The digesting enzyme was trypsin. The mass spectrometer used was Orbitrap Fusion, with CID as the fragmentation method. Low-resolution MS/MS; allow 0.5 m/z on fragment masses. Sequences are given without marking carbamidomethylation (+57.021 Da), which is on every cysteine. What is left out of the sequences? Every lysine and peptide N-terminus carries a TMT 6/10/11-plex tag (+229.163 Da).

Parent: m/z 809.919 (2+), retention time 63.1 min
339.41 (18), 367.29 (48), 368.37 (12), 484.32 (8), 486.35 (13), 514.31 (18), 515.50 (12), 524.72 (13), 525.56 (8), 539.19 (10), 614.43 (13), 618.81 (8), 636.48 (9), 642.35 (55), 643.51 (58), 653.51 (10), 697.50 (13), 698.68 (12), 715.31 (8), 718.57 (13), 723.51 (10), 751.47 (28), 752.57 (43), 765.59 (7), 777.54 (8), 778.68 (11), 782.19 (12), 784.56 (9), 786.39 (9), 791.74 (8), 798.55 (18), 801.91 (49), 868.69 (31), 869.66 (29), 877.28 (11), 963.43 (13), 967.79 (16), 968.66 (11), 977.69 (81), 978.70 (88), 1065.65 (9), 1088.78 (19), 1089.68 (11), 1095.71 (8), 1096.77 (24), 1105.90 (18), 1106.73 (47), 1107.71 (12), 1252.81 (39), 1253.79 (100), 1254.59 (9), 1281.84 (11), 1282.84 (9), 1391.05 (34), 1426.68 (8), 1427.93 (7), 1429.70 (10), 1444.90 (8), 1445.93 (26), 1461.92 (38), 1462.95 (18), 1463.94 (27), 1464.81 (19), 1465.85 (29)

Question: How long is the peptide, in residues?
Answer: Its length is 10 residues.

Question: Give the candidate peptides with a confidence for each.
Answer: HFQPEVQWYR [99%]

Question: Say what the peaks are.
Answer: 339.41 (a1), 367.29 (b1), 368.37 (b1 isotope), 484.32 (b6^2), 486.35 (a2), 514.31 (b2), 614.43 (a3), 642.35 (b3), 751.47 (y5), 801.91 (parent-NH3^2), 868.69 (b5), 967.79 (b6), 968.66 (b6 isotope), 977.69 (y7), 1095.71 (b7), 1105.90 (y8), 1252.81 (y9), 1281.84 (b8), 1282.84 (b8 isotope), 1426.68 (b9-H2O), 1427.93 (b9-NH3), 1444.90 (b9)

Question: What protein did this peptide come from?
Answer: Myomesin-1 (Myom1, Q62234), residues 416 to 425.

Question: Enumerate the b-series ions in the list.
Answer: b1, b2, b3, b5, b6, b7, b8 and b9.

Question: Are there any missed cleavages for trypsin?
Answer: It has none.

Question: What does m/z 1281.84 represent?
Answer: m/z 1281.84 represents b8, namely the first 8 residues (HFQPEVQW), charge 1+.